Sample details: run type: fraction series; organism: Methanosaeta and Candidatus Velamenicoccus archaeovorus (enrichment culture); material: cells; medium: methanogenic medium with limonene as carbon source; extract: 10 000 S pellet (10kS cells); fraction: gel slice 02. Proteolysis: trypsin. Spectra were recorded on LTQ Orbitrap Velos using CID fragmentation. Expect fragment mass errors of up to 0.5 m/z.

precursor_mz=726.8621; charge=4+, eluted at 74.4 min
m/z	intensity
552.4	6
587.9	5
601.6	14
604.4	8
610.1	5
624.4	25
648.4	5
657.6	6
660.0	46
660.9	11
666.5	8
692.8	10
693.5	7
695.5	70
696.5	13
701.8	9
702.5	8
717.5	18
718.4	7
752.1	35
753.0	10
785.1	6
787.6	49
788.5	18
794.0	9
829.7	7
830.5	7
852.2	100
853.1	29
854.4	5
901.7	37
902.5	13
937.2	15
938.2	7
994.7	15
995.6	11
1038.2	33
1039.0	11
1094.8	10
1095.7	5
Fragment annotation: b11²⁺ (552.4), y17³⁺ or b12²⁺ (601.6), b6 (604.4), y11²⁺ (624.4), y12²⁺ (660.0), b13²⁺ (666.5), b14-H2O²⁺ or y20³⁺ (692.8), y13²⁺ (695.5), b14²⁺ (701.8), b7 (717.5), b7 13C (718.4), y14²⁺ (752.1), b16-H2O²⁺ (785.1), y15²⁺ (787.6), b16²⁺ (794.0), b17²⁺ (829.7), b8 (830.5), y16²⁺ (852.2), y8 (854.4), y17²⁺ (901.7), y18²⁺ (937.2), y19²⁺ (994.7), y20²⁺ (1038.2), y21²⁺ (1094.8)
Best match: TKGEGMILSDAVEAIAAYDDGTIDLHAK (0.99)
PTMs: none
Elemental formula: C125H202N32O45S
Calculated mass: 2903.4223 Da
Bonds covered: 13 of 27